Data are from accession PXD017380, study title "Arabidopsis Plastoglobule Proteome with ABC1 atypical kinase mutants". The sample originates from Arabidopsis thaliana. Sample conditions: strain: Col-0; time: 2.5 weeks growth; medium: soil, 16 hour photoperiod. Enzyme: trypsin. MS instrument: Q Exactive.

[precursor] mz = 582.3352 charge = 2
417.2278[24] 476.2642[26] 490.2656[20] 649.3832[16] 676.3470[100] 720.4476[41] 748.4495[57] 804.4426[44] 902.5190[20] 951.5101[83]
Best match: LVFKWVESR
Confidence: high, 99%
Also possible: nothing close
Modifications: none; Calculated monoisotopic mass: 1162.6499 Da; Bond coverage: 5 of 8; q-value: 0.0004; Neutral mass: 1162.656 Da; Residues the ladder does not order: L1-V2, V6-E7, S8-R9
Assigned peaks: 476.2642: y(7)^2 | 490.2656: y(4) | 676.3470: y(5) | 804.4426: y(6) | 902.5190: b(7) | 951.5101: y(7)